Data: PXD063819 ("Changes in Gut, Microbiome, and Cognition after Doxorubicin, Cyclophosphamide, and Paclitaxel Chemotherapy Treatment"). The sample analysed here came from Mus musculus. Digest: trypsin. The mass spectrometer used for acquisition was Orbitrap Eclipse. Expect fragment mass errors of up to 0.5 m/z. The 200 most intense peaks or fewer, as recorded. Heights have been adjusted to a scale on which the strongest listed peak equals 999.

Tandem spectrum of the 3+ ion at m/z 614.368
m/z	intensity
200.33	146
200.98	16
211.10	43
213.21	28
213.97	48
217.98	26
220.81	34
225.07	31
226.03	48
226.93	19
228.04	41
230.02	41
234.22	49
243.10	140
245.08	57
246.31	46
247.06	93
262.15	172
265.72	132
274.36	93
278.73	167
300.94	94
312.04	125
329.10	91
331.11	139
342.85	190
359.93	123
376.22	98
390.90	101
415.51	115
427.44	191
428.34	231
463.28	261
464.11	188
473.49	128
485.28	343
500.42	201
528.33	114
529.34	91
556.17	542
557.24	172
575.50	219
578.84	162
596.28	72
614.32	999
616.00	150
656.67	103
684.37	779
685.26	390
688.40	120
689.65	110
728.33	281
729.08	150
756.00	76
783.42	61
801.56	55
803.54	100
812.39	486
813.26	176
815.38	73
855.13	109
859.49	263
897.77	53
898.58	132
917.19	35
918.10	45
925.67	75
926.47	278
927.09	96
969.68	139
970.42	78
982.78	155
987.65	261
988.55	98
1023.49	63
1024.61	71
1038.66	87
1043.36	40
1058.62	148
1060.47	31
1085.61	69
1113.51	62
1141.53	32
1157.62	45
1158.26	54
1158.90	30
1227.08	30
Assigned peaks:
ion	m/z
y2 +VR	274.36
y4 +IL	500.42
y6 +ID	728.33
y7 +M	859.49
y8 +Q	987.65
y9 +A	1058.62
y10 +V	1157.62
b1 +(+229.16)-V	329.10
b2 +V	428.34
b3 +G	485.28
b4 +A	556.17
b5 +Q	684.37
b6 +V	783.42
b9 +AQM	1113.51
a4	528.33
b4 isotope	557.24
b5 isotope	685.26
y8 isotope	988.55
Ranking:
#1 (+229.16)-VVGAQVAQMIDILVR - 0.99
Modified residues: a TMT 6/10/11-plex tag on the N-terminus
Elemental formula: C79[13C]4H146N21[15N]O22S
Explained intensity: 34%
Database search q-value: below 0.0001
Protein match: Inactive pancreatic lipase-related protein 1 (Pnliprp1, Q5BKQ4)
Organism: Mus musculus
Observed mass: 1840.082 Da
Residues the ladder does not order: I10-D11, V14-R15